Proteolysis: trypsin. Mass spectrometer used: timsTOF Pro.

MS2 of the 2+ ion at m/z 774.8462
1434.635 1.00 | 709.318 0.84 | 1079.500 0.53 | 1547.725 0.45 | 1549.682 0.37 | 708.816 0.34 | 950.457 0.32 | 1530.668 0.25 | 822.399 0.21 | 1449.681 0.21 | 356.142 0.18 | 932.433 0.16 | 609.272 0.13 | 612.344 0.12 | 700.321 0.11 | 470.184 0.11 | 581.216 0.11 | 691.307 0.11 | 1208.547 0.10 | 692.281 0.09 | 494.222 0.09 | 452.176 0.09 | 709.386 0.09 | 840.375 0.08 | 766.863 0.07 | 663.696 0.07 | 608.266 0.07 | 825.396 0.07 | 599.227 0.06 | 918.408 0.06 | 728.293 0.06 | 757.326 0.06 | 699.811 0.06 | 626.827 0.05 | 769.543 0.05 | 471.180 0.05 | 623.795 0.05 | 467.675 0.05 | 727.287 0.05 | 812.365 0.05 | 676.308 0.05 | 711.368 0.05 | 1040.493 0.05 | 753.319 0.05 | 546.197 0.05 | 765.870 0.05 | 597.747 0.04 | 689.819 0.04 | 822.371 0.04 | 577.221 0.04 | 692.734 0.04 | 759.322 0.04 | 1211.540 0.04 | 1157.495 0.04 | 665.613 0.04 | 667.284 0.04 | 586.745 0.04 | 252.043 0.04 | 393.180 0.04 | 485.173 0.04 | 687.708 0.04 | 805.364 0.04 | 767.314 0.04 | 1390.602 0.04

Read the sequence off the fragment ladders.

The precursor ion at m/z 774.8462 carries charge 2+, so its neutral mass is 1547.678 Da.

y ladder, read from the C-terminal end, beginning with water plus a proton (19.018):
y ion 393.180: +374.162 = an open gap
y ion 494.222: +101.042 = T
y ion 608.266: +114.044 = N
y ion 709.318: +101.052 = T
y ion 822.399: +113.081 = L/I
y ion 950.457: +128.058 = Q
y ion 1079.500: +129.043 = E
y ion 1208.547: +129.047 = E
y ion 1434.635: +226.088 = a gap consistent with E + P
How far from the last y ion to MH+? 114.05 = maybe N, or G + G

From a start of one proton (1.007), the b ions read from the N-terminal end:
b ion 470.184: +469.177 = an open gap
b ion 599.227: +129.043 = E
b ion 727.287: +128.060 = Q
b ion 840.375: +113.088 = L/I

Result: {114.05}{226.088}EEQLTNT{374.162}, incomplete where a mass is shown. Leu and Ile weigh the same, so both are written L.

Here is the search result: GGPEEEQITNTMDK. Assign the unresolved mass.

The gap of 114.05 is GG, calculated 114.043.
The gap of 226.088 is PE, calculated 226.095.
The gap of 374.162 is MDK, calculated 374.162.
Its calculated mass is 1547.677 Da, and the precursor gives 1547.678.

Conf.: secure, 99%
Assignments: 1434.64 is y12, 709.32 is y6, 1079.50 is y9, 708.82 is y12-H2O++, 950.46 is y8, 822.40 is y7, 356.14 is internal-PEE, 932.43 is y8-H2O, 470.18 is b5, 581.22 is b6-H2O, 691.31 is y6-H2O, 1208.55 is y10, 692.28 is y6-NH3, 494.22 is y4, 452.18 is b5-H2O, 840.38 is b8, 608.27 is y5, 599.23 is b6, 727.29 is b7, 822.37 is b8-H2O, 393.18 is y3, 805.36 is y7-NH3